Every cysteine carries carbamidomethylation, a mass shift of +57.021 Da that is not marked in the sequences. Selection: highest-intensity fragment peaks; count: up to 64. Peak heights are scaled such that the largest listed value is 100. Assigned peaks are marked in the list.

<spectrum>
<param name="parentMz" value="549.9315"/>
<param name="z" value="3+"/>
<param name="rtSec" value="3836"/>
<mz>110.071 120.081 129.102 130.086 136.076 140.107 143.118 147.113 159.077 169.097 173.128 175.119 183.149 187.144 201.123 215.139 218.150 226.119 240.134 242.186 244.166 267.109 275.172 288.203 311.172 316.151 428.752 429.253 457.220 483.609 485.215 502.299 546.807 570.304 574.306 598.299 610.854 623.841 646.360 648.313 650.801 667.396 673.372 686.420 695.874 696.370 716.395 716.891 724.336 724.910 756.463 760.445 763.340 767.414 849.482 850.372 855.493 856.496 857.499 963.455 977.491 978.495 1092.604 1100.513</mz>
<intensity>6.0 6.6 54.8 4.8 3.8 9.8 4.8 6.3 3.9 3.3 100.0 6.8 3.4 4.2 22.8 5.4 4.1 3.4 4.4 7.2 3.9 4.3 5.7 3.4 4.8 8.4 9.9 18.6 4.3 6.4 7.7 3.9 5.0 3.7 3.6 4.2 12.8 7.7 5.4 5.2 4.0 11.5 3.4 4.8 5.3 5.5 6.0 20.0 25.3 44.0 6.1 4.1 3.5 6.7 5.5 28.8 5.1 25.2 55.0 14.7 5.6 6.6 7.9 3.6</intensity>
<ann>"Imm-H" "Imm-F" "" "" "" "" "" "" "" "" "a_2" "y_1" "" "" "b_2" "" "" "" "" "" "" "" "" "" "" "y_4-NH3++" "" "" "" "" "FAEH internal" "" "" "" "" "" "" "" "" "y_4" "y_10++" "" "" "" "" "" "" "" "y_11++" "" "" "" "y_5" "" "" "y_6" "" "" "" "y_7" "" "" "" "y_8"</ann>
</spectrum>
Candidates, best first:
- TVFAEHISDECK(+56.03)R: probable
Mods: propionylation on K12; Elemental formula: C70H110N20O24S; Calculated monoisotopic mass: 1646.7723 Da; Intensity explained: 35%; Bond coverage: 8 of 12; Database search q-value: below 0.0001; Species: Homo sapiens; Precursor neutral mass: 1646.773 Da

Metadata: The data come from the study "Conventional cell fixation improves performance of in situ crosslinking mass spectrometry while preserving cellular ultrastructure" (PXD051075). Organisms in this study: Escherichia coli and Homo sapiens. Recorded for this sample: strain: A549; material: cells; treatment: 4% formaldehyde fixation; dose: 1 mM labeling reagent; time: 30 min labeling; medium: Ham's F-12K with 10% FBS. Cleaved with trypsin. Fragment spectra were generated by HCD and measured on Orbitrap Eclipse.